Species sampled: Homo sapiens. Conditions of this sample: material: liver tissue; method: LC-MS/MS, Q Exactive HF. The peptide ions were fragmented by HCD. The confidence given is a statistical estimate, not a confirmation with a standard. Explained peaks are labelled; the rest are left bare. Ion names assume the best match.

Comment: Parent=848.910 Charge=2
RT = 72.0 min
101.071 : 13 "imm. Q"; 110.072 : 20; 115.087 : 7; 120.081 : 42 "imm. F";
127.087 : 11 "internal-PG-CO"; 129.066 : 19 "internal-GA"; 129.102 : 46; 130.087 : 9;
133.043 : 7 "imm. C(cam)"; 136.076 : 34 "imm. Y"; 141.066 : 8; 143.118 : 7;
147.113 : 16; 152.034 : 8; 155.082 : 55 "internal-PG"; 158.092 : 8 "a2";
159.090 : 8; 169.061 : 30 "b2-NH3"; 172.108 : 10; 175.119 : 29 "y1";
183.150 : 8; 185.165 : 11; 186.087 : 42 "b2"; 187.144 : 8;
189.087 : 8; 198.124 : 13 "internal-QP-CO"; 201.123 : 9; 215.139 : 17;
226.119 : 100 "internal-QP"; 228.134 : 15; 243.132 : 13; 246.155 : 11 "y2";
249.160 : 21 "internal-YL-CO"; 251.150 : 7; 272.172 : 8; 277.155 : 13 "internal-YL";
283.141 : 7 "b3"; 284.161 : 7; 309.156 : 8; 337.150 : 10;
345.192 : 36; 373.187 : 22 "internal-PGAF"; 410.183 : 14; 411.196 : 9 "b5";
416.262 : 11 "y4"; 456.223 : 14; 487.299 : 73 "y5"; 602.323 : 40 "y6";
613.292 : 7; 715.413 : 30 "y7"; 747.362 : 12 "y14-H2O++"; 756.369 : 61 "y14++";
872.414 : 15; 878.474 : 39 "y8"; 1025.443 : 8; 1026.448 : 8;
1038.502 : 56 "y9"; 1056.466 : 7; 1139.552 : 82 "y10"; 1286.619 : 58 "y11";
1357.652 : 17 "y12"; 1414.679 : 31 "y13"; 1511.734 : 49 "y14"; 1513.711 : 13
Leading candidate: GQPGAFTC[+57.0215]YLDAGLAR
Match confidence: 99%
Formula: C74H113N21O23S; Matched intensity: 73%; Species: Homo sapiens